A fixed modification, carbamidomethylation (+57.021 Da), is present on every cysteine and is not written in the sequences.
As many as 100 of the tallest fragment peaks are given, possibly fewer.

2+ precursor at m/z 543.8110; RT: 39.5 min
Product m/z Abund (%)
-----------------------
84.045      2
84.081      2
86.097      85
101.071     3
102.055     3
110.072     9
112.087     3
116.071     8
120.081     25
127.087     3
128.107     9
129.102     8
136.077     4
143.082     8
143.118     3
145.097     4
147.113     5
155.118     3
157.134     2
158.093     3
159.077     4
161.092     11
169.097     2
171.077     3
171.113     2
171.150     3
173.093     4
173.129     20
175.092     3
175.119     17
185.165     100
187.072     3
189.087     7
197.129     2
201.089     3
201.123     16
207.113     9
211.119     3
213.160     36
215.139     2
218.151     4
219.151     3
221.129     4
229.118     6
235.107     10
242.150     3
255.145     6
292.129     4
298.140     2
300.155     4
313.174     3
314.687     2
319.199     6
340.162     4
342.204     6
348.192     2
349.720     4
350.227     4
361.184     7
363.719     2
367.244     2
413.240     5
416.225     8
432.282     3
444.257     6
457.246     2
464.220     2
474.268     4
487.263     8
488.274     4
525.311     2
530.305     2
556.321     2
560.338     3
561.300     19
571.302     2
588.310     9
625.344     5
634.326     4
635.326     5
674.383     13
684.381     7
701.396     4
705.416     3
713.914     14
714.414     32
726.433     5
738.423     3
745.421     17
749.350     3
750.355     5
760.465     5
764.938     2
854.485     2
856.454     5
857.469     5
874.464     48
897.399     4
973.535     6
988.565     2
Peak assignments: y1 at 175.119; y3 at 361.184; y4 at 474.268; y5 at 561.300; y6 at 674.383; y7 at 745.421; y8 at 874.464; y9 at 973.535; b2 at 213.160; b3 at 342.204; b4 at 413.240; y1-NH3 at 158.093; y8-H2O at 856.454; a2 at 185.165; internal-LG-CO at 143.118; internal-GE-CO at 159.077; internal-LG at 171.113; internal-EA-CO at 173.093; internal-IS-CO at 173.129; internal-GE at 187.072; internal-EA at 201.089; internal-IS at 201.123; internal-VE at 229.118; internal-VEA at 300.155; E-H2O immonium at 84.045; L/I immonium at 86.097; E immonium at 102.055; R-NH3 immonium at 112.087
Suggested sequence: IVEAISLGER, 99%
Mods: none
Elemental formula: C47H83N13O16
Precursor error: -0.6 ppm
Bond coverage: 8 of 9
Neutral mass: 1085.607 Da
Residues whose order the peaks leave open: G8-E9

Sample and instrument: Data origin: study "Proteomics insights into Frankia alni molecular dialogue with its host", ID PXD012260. Organism(s): Frankia alni ACN14a. The sample: strain: ACN14a. Proteins were cut into peptides with trypsin. These spectra were measured on Q Exactive.